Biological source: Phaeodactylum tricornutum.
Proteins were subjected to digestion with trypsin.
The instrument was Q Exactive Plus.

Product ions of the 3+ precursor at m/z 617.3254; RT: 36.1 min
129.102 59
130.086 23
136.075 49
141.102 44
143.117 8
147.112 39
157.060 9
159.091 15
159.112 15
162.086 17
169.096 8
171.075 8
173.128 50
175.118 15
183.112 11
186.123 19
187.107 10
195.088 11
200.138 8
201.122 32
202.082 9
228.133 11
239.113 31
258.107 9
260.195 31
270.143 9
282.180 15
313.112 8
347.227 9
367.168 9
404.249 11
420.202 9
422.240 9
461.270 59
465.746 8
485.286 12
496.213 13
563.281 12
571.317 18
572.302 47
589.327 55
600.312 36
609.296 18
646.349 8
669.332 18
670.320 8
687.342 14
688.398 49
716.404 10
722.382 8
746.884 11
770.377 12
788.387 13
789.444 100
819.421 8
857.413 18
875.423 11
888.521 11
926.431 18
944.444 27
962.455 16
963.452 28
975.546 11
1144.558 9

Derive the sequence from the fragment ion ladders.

Precursor m/z 617.3254 at 3+ works out to 1848.954 Da neutral mass.

The y-ion series, read from the C-terminus, with a start of 19.018 (water plus a proton):
y1 147.112: +128.094 = K
y2 260.195: +113.083 = L/I
y3 347.227: +87.032 = S
y4 404.249: +57.022 = G
y5 461.270: +57.021 = G
y6 589.327: +128.057 = Q
y7 688.398: +99.071 = V
y8 789.444: +101.046 = T
y9 888.521: +99.077 = V
y10 975.546: +87.025 = S
From the last y ion up to MH+: 874.42 = residues not identified by this step

b-ion ladder, read starting at the N-terminus, from a single proton (1.007):
b1 186.123: +185.116 = K with the terminal +57.02
b3 485.286: +299.163 = a gap that fits L/I + W (order open)
b4 600.312: +115.026 = D
b5 687.342: +87.030 = S
b6 788.387: +101.045 = T
b7 875.423: +87.036 = S
b8 962.455: +87.032 = S

From these steps alone: (+57.02)-K[gap 299.163]DSTSSVTVQGGSLK. Read L as L or I.

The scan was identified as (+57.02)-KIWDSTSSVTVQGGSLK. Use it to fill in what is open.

The gap of 299.163 is IW, calculated 299.163.
The peptide's calculated mass is 1848.958 Da.

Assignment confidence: 90%
Peak labels: y1 = 147.112, y2 = 260.195, y3 = 347.227, y4 = 404.249, y5 = 461.270, y6 = 589.327, y7 = 688.398, y8 = 789.444, y9 = 888.521, y10 = 975.546, b1 = 186.123, b3 = 485.286, b4 = 600.312, b5 = 687.342, b6 = 788.387, b7 = 875.423, b8 = 962.455, y1-H2O = 129.102, y1-NH3 = 130.086, y6-H2O = 571.317, y6-NH3 = 572.302, b2-NH3 = 282.180, b2-H2O++ = 141.102, b5-H2O = 669.332, b5-NH3 = 670.320, b6-H2O = 770.377, b7-H2O = 857.413, b8-H2O = 944.444, b10-H2O = 1144.558, internal-SV-CO = 159.112, internal-SV-H2O = 169.096, internal-VT-CO = 173.128, internal-VT-H2O = 183.112, internal-SV = 187.107, internal-VQ-CO = 200.138, internal-VT = 201.122, internal-GGS = 202.082, internal-VQ = 228.133, imm W = 159.091